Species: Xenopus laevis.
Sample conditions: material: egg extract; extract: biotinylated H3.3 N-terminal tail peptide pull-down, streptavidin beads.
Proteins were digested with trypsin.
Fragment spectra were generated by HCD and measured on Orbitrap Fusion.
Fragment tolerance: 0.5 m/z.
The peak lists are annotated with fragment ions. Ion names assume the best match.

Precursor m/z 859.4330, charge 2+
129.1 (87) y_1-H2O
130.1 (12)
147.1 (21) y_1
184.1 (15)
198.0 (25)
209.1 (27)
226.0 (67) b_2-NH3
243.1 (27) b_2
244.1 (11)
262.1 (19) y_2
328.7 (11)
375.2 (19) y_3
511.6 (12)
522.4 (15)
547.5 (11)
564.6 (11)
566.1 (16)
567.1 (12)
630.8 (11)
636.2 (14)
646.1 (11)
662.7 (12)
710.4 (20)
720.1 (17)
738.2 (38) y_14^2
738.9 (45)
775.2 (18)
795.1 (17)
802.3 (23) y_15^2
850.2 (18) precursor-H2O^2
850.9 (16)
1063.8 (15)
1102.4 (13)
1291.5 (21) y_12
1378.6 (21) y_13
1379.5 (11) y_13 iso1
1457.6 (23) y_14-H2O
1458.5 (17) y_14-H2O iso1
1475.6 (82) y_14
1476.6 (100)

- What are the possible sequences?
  {"NKPSGTETNDSLVLDK": "secure, 99%"}

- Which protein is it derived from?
  Transcription factor IIIA (gtf3a, A2VD71), residues 325 to 340.